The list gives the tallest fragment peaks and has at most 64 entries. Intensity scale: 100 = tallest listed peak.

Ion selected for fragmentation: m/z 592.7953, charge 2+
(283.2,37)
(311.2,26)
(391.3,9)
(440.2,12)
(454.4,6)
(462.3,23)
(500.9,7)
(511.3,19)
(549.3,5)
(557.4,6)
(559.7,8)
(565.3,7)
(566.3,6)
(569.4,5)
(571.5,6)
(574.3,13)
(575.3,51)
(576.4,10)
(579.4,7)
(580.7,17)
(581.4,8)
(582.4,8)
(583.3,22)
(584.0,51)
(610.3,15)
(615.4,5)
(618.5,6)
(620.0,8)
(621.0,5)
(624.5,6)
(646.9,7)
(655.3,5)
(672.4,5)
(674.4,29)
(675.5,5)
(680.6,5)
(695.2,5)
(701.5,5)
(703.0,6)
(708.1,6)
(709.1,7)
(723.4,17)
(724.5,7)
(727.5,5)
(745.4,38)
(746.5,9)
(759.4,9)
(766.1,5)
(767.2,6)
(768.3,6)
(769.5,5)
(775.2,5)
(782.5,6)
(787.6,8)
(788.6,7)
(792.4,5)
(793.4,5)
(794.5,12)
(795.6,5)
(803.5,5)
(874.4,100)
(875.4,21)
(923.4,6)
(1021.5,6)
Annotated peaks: 283.2 a2 | 311.2 b2 | 391.3 y3 | 440.2 b3 | 462.3 y4 | 511.3 b4 | 557.4 y5-H2O | 575.3 y5 | 576.4 y5 M+1 | 584.0 precursor-H2O++ | 610.3 b5 | 674.4 y6 | 675.5 y6 M+1 | 723.4 b6 | 724.5 b6 M+1 | 727.5 y7-H2O | 745.4 y7 | 746.5 y7 M+1 | 794.5 b7 | 795.6 b7 M+1 | 874.4 y8 | 875.4 y8 M+1
Putative peptide: YFEAVIAEDK
Confidence: 0.99
Could also be: none found
PTMs: none | Elemental formula: C55H81N11O18 | Monoisotopic mass: 1183.5761 Da | Backbone bonds with an ion: 6 of 9 | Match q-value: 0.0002

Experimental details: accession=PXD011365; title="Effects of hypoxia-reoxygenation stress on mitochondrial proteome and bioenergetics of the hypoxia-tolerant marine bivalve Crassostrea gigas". The sample originates from Magallana gigas. The sample: material: gill mitochondria; extract: phosphoprotein-enriched mitochondrial proteins. The digestion used trypsin. Expect fragment mass errors of up to 0.5 m/z.